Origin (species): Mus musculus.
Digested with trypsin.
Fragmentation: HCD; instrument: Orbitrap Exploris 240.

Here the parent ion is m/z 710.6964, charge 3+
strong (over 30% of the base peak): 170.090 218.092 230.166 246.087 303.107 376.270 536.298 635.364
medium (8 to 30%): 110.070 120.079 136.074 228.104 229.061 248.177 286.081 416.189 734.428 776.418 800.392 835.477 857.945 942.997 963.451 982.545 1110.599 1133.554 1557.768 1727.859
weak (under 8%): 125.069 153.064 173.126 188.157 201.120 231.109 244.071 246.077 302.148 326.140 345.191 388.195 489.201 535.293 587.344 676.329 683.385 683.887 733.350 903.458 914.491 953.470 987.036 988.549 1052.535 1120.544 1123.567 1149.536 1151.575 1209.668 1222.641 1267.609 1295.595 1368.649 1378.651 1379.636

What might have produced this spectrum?
NMGLYGERVGAFTVVC[Carbamidomethyl]K[TMT6plex] (99%)

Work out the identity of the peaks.
ion	m/z
y1	376.270
y2	536.298
y3	635.364
y4	734.428
y5	835.477
y6	982.545
y8	1110.599
y9	1209.668
y10^2+	683.385
y12^2+	776.418
y13^2+	857.945
y14^2+	914.491
y15^2+	942.997
b2	246.087
b3	303.107
b4	416.189
b12	1295.595
b2-NH3	229.061
b3-NH3	286.081
a2	218.092
a4	388.195
a12	1267.609
internal-TV-CO	173.126
internal-TV	201.120
internal-MGL	302.148
Imm-F	120.079
Imm-Y	136.074
tag ion	230.166
y10^2+ 13C	683.887

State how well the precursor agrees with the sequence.
We calculate m/z 710.7061, so the error is -13.6 ppm.